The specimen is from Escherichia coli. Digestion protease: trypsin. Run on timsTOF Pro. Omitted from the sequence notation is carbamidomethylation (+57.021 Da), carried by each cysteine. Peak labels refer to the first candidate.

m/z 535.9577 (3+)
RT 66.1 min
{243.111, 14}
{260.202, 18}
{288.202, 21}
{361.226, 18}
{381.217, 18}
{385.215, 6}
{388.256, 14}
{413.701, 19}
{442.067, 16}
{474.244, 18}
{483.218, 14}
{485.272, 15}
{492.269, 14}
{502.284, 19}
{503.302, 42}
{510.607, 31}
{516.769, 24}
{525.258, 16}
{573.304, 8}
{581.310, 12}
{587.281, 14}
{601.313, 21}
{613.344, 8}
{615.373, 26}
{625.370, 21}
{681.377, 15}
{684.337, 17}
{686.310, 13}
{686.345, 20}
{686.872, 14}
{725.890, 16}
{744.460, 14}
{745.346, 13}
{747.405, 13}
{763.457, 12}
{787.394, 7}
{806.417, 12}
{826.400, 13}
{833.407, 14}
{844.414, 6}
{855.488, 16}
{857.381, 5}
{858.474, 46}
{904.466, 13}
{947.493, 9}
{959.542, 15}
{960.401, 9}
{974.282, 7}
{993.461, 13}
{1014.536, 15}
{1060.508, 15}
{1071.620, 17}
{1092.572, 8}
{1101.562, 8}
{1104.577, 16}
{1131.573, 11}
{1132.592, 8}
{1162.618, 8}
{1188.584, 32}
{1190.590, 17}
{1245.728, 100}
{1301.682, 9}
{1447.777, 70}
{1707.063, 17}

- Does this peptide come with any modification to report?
  None.

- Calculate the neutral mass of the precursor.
  M = (m/z − 1.00728) × 3 = 1604.851 Da.

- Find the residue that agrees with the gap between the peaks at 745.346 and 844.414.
  Subtraction gives 99.068, which matches the residue mass of valine (V) (99.068).

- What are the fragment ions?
  y2 260.202; y4 388.256; y6 615.373; y11 1245.728; y13 1447.777; b7 745.346; b8 844.414; b10 1104.577; y5-NH3 485.272; b8-H2O 826.400; b8-H2O 2+ 413.701

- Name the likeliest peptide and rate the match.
  SASDIRDVFINAGIK (99%)

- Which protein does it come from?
  Thiol:disulfide interchange protein DsbA (dsbA, P0AEG5), residues 123 to 137.

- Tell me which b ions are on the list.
  b7, b8 and b10.

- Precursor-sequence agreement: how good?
  Error -0.6 ppm vs. calculated m/z 535.9580.